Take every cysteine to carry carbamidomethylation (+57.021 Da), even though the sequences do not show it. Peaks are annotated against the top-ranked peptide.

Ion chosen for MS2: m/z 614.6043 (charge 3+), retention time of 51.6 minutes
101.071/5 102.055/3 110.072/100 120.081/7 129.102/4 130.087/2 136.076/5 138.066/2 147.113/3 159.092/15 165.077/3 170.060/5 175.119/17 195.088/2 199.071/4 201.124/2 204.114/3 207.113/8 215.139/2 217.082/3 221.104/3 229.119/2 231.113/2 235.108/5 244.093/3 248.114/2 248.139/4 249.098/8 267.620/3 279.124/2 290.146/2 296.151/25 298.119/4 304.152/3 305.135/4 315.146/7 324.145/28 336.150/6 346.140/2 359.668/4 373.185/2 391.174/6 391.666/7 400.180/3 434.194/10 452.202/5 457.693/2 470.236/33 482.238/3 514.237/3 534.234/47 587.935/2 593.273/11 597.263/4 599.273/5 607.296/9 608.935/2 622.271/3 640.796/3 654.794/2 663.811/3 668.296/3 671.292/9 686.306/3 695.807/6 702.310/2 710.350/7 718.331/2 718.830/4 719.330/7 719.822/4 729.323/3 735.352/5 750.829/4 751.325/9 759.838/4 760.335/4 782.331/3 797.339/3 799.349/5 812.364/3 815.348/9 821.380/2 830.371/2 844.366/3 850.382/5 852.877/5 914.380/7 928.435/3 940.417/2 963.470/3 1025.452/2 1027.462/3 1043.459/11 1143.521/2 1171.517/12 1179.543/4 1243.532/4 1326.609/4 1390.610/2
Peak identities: y1 = 175.119, y2 = 290.146, y4 = 534.234, y4²⁺ = 267.620, y5 = 671.292, y5²⁺ = 336.150, y6 = 799.349, y6²⁺ = 400.180, y7 = 914.380, y7²⁺ = 457.693, y8 = 1027.462, y8²⁺ = 514.237, y10 = 1243.532, y10²⁺ = 622.271, y11 = 1390.610, y11²⁺ = 695.807, y12²⁺ = 759.838, y13²⁺ = 852.877, b2 = 324.145, b3 = 452.202, b4 = 599.273, b5 = 686.306, b6 = 815.348, b7 = 928.435, b8 = 1043.459, b9 = 1171.517, b10²⁺ = 654.794, y3-CH4SO = 373.185, y4-CH4SO = 470.236, y5-CH4SO = 607.296, y5-CH4SO²⁺ = 304.152, y6-CH4SO = 735.352, y6-NH3 = 782.331, y6-H2O²⁺ = 391.174, y6-NH3²⁺ = 391.666, y7-CH4SO = 850.382, y8-CH4SO = 963.470, y8-CH4SO²⁺ = 482.238, y10-CH4SO = 1179.543, y11-CH4SO = 1326.609, y11-CH4SO²⁺ = 663.811, y12-H2O²⁺ = 750.829, y12-NH3²⁺ = 751.325, y13-NH3²⁺ = 844.366, b3-H2O = 434.194, b5-H2O = 668.296, b6-H2O = 797.339, b8-H2O = 1025.452, a2 = 296.151, a9 = 1143.521, precursor-CH4SO³⁺ = 593.273, precursor-NH3³⁺ = 608.935, int SE-H2O = 199.071, int LD-CO = 201.124, int FS-CO = 207.113, int SE = 217.082, int LD = 229.119, int FS = 235.108, int DQ = 244.093, int WQ = 315.146, imm(Q) = 101.071, imm(E) = 102.055, imm(H) = 110.072, imm(F) = 120.081, imm(W) = 159.092, y12²⁺ 13C = 760.335
Proposed sequence: HWQFSELDQHPM[Oxidation]DR
Certainty: confident
Explained intensity: 83% | Bonds covered: 12 of 13 | Protein: SPARC-like protein 1 (SPARCL1, Q14515) | Location: 593-606 | Taxon: Homo sapiens | Neutral mass: 1840.791 Da

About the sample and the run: Sample species: Homo sapiens. Sample conditions: material: saliva; clinical group: healthy; fraction: 1. The technique used to fragment the peptides was HCD.